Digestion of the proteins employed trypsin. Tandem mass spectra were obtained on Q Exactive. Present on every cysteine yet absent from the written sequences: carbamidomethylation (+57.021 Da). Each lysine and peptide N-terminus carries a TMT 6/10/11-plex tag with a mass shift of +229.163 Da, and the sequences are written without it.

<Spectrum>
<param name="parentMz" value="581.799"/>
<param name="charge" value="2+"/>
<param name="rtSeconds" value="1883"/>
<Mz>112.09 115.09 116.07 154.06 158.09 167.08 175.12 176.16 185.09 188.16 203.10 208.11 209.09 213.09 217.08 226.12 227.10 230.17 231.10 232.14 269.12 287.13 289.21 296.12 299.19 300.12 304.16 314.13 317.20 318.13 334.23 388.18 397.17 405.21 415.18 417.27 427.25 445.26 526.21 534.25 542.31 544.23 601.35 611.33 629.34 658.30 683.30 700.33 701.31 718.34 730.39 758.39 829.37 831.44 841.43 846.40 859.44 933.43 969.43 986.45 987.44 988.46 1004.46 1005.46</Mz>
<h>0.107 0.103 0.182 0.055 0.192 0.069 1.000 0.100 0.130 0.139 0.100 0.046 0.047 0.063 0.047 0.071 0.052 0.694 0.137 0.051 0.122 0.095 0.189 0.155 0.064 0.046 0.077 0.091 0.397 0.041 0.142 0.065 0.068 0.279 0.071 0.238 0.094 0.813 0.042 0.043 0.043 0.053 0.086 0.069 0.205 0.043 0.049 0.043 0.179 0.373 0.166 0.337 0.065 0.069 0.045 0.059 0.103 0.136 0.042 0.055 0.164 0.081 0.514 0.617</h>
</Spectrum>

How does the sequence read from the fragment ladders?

The uncharged mass of the precursor at m/z 581.799 (2+) is 1161.583 Da.

The y ions, taken from the C-terminus, build up from water plus a proton (19.018):
y1 175.12: +156.10 = R
y2 304.16: +129.04 = E
y3 405.21: +101.05 = T
y4 534.25: +129.04 = E
y6 718.34: +184.09 = a gap consistent with P + S
y7 846.40: +128.06 = Q
Gap between the last y ion and the whole peptide (MH+): 316.19 = S with the terminal +229.16

b-ion ladder, read starting at the N-terminus, from a single proton (1.007):
b1 317.20: +316.19 = S with the terminal +229.16
b2 445.26: +128.06 = Q
b3 542.31: +97.05 = P
b4 629.34: +87.03 = S
b5 758.39: +129.05 = E
b6 859.44: +101.05 = T
From the final b ion to the whole peptide (MH+ minus water): 285.14 = a gap consistent with E + R, or V + W

Matched peptide: SQPSETER. Calculated mass: 1161.583 Da.

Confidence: confident
Fragment matches: 112.09 is R-NH3 immonium; 158.09 is y1-NH3; 167.08 is PS-H2O internal; 175.12 is y1; 185.09 is PS internal; 203.10 is ET-CO internal; 213.09 is ET-H2O internal; 217.08 is SE internal; 226.12 is QP internal; 230.17 is whole tag; 231.10 is ET internal; 287.13 is y2-NH3; 289.21 is a1; 296.12 is PSE-H2O internal; 300.12 is SET-H2O internal; 304.16 is y2; 314.13 is PSE internal; 317.20 is b1; 318.13 is SET internal; 388.18 is y3-NH3; 405.21 is y3; 415.18 is PSET internal; 417.27 is a2; 427.25 is b2-H2O; 445.26 is b2; 534.25 is y4; 542.31 is b3; 544.23 is PSETE internal; 601.35 is a4; 611.33 is b4-H2O; 629.34 is b4; 700.33 is y6-H2O; 701.31 is y6-NH3; 718.34 is y6; 730.39 is a5; 758.39 is b5; 829.37 is y7-NH3; 831.44 is a6; 841.43 is b6-H2O; 846.40 is y7; 859.44 is b6